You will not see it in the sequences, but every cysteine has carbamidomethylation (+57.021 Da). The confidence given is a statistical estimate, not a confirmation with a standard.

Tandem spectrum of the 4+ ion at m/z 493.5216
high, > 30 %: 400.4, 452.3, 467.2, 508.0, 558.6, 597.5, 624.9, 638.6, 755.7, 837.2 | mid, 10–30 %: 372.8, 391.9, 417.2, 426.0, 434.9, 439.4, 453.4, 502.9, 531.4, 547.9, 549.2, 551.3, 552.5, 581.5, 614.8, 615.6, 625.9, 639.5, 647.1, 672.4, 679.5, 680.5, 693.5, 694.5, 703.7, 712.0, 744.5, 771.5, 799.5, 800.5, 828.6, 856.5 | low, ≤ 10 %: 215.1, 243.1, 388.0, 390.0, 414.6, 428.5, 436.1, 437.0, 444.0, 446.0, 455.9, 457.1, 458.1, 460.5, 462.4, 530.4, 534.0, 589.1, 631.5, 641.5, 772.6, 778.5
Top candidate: KGIYSFNFHVVKVYNR, 0.99
Modified residues: none
Chemical formula: C94H139N25O22
Theoretical neutral mass: 1970.0527 Da
Share of listed intensity explained: 37%
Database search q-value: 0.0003
Stretches of unproven order: K1-I3, Y14-R16
Annotated peaks: y3 at 452.3; y4 at 551.3; y5 at 679.5; y6 at 778.5; y8^2+ at 508.0; y9^2+ at 581.5; y10^2+ at 638.6; y11^2+ at 712.0; y12^2+ at 755.7; y13^2+ at 837.2; y13^3+ at 558.6; b4 at 462.4; b5 at 549.2; b9^2+ at 547.9; b10^2+ at 597.5; b11^2+ at 647.1; b5-H2O at 531.4

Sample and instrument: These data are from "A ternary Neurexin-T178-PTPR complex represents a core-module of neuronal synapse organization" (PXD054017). Organisms in this study: Mus musculus and Rattus norvegicus. Sample conditions: material: brain membrane fraction; treatment: affinity purification with anti-NRX1-3; method: Orbitrap Elite, CID top10. Digestion was done with trypsin. The fragmentation method was CID. Fragments were measured at unit resolution, so match them within 0.5 m/z.